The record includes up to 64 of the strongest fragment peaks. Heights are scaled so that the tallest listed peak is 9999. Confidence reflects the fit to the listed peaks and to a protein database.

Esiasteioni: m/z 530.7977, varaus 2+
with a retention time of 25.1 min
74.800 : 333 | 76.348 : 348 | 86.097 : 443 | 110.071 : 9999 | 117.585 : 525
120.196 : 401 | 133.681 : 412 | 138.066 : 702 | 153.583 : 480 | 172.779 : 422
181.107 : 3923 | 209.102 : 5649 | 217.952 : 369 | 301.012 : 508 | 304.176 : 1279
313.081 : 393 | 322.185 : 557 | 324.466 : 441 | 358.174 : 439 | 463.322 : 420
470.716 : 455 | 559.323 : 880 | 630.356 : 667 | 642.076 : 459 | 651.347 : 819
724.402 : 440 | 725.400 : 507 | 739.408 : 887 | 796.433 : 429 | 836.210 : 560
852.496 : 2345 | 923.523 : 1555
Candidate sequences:
1. DPLRAVSFR (60%)
Neutral mass: 1059.581 Da
Fragment matches: 322.185 y2, 739.408 b7, 304.176 y2-H2O, 86.097 imm L/I

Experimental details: Origin (species): Nitrospira moscoviensis. Sample conditions: run type: fraction series; strain: M-1; genome: NZ_CP011801.1; material: cells; medium: NOB mineral salts medium with nitrite; setting: membrane bioreactor, steady state; extract: soluble protein fraction, high pH reversed-phase fractionated; fraction: high pH fraction 7. The peptides result from digestion with trypsin. MS used: Q Exactive.